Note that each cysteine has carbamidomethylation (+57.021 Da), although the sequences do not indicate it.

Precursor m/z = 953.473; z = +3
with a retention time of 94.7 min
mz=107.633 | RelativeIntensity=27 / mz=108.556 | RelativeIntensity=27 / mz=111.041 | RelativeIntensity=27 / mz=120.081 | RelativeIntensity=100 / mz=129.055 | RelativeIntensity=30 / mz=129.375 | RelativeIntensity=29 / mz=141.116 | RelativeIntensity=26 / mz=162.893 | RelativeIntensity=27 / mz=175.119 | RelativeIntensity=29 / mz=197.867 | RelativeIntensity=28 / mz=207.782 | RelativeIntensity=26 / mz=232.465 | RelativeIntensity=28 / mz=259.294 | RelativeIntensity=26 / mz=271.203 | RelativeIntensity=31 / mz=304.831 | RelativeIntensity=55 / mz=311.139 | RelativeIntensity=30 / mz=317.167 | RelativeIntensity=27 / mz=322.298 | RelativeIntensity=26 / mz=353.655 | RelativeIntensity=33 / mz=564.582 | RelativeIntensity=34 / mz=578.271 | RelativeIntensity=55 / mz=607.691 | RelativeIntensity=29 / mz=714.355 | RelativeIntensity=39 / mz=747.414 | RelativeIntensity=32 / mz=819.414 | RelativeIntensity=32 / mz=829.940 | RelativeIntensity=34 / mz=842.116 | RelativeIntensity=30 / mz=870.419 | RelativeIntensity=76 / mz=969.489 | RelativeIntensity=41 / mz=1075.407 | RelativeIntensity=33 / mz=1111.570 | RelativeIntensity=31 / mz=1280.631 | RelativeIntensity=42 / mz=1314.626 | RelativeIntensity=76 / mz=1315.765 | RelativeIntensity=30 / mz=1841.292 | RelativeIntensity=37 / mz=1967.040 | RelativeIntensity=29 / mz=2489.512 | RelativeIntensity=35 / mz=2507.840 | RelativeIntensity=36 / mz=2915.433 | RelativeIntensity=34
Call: VPGGTELSEVVETFVGQFYLQGSQMR
Confidence in the match: 60%
Labelled peaks:
120.081	immonium F
175.119	y1
578.271	y5
819.414	y7
870.419	b9
969.489	b10
1280.631	b13-H2O
1314.626	y11

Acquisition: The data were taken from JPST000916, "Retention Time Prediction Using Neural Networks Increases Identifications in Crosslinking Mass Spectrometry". The origin of the sample is Escherichia coli. Experimental condition: strain: K-12 BW25113; material: cell lysate (soluble high molecular weight proteome); treatment: crosslinked with disuccinimidyl suberate; extract: SEC fractions pooled, SCX and hSAX fractionation; fraction: SCX 18, hSAX 10. Protease: trypsin. Instrument used: Q Exactive.